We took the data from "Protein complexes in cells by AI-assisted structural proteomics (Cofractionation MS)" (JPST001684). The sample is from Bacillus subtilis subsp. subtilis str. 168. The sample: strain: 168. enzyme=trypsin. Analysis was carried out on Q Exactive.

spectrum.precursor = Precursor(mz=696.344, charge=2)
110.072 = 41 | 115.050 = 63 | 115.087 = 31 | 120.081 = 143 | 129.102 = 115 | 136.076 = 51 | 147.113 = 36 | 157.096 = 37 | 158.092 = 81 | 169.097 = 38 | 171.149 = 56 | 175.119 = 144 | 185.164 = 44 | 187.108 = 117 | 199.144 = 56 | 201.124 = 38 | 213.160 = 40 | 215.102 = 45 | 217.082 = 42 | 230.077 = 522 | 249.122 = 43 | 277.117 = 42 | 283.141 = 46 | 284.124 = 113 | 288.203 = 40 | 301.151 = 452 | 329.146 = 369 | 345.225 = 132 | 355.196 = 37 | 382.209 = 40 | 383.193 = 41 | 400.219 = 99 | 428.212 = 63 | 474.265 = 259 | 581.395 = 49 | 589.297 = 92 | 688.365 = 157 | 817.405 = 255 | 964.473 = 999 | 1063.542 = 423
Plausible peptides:
  GGDVVFEVDEGLR (secure, 99%)
Formula: C60H94N16O22
Calculated monoisotopic mass: 1390.6729 Da
Matched intensity: 85%
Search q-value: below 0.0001
Protein match: GTPase Obg (obg, P20964)
Protein's organism: Bacillus subtilis
Precursor neutral mass: 1390.673 Da
Residues the ladder does not order: none
Matched peaks: 115.050 -> b(2)+, 120.081 -> F immonium, 158.092 -> y(1)-NH3+, 171.149 -> internal-VV-CO, 175.119 -> y(1)+, 187.108 -> internal-DV-CO, 199.144 -> internal-VV, 215.102 -> internal-DV, 230.077 -> b(3)+, 249.122 -> internal-FE-CO, 277.117 -> internal-FE, 288.203 -> y(2)+, 301.151 -> a(4)+, 329.146 -> b(4)+, 345.225 -> y(3)+, 400.219 -> a(5)+, 428.212 -> b(5)+, 474.265 -> y(4)+, 589.297 -> y(5)+, 688.365 -> y(6)+, 817.405 -> y(7)+, 964.473 -> y(8)+, 1063.542 -> y(9)+